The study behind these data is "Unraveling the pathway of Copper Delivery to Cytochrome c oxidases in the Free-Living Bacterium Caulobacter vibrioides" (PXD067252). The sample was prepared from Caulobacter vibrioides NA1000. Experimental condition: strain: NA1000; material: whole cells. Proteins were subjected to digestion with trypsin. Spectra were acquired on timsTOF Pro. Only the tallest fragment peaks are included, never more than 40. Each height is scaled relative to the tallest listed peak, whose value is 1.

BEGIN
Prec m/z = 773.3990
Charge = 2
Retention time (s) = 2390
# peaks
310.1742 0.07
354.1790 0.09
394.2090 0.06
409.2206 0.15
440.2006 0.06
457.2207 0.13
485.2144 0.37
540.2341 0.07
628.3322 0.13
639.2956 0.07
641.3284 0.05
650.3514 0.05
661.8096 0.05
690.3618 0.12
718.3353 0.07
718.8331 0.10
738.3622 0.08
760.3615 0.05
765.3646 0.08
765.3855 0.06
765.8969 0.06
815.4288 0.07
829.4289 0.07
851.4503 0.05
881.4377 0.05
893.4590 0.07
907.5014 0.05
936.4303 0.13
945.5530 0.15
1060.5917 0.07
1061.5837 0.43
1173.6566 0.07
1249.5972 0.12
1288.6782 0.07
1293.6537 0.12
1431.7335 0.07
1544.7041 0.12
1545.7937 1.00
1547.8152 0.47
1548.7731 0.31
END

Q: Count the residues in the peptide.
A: Residue count: 14.

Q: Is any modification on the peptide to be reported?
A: None.

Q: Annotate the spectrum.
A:
m/z 310.1742: y2 +YK
m/z 540.2341: y4 +DD
m/z 639.2956: y5 +V
m/z 738.3622: y6 +V
m/z 851.4503: y7 +L
m/z 1061.5837: y9 +PI
m/z 354.1790: b4
m/z 485.2144: b5 +M
m/z 907.5014: b9
m/z 457.2207: a5
m/z 1545.7937: parent

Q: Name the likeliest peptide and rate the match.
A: PAANMPILVVDDYK
Certainty: confident